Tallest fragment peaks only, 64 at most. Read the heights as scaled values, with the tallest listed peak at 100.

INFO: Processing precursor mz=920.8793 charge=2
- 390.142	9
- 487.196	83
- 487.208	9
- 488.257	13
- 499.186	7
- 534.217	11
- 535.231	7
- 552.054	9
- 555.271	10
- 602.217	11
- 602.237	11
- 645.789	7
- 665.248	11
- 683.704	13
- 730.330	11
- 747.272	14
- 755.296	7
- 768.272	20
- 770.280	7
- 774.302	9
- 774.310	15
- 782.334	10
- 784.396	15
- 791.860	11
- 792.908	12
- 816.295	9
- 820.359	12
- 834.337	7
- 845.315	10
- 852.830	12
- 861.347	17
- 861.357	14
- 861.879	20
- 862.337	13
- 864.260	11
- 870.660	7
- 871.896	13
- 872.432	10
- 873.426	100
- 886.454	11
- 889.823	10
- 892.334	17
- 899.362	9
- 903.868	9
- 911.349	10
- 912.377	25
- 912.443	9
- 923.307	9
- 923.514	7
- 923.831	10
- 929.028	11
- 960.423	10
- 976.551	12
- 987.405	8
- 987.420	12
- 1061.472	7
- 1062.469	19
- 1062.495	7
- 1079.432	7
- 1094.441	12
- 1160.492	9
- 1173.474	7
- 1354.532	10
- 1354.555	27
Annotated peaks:
y2+	390.142
y3+	487.196
y4+	602.217
y6+	861.357
y7+	960.423
y8+	1061.472
b4+	534.217
b5+	665.248
b11+	1354.555
y12-H2O++	774.310
precursor-H3PO4++	871.896
precursor-NH3++	912.377
Shortlist:
  FQEEMDTVMKDPY[+79.9663]K (99%)
Molecular formula: C77H118N17O29PS2
Error: -1.1 ppm
Backbone bonds with an ion: 8 of 13
From protein: Nucleolar GTP-binding protein 2 (GNL2, Q13823)
Location: 95-108
Taxon: Homo sapiens

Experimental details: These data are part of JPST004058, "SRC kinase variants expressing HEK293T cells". Organism(s): Homo sapiens. Sample conditions: strain: HEK293T; material: cell lysate; extract: TiO2 phosphopeptide enrichment. Protease used: trypsin.